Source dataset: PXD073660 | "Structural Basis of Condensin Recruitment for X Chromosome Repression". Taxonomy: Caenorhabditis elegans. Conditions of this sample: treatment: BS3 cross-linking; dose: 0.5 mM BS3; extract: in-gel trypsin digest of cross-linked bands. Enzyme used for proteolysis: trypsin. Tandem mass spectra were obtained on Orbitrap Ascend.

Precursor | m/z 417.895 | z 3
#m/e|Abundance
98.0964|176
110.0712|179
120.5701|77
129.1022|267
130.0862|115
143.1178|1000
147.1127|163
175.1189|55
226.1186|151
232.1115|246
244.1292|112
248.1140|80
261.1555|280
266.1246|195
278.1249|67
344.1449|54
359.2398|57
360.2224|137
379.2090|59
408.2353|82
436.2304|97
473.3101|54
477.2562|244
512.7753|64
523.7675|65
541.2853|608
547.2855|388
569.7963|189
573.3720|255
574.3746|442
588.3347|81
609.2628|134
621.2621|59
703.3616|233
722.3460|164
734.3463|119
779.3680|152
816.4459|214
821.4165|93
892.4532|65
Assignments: 143.1178 a1 | 541.2853 y10++ | 261.1555 y2 | 129.1022 y1-H2O | 477.2562 y8++ | 703.3616 y6 | 816.4459 y7 | 266.1246 internal GAH | 110.0712 immonium H | 147.1127 y1 | 779.3680 b7 | 360.2224 y3 | 130.0862 y1-NH3 | 244.1292 y2-NH3 | 436.2304 b4 | 408.2353 a4 | 588.3347 y5 | 892.4532 b8 | 512.7753 y9++ | 379.2090 internal GAHI | 344.1449 internal IDD | 473.3101 y4
Assignment: (+57.02)-IGAHIDDIVNK
Estimated confidence: moderate
Alternatives: none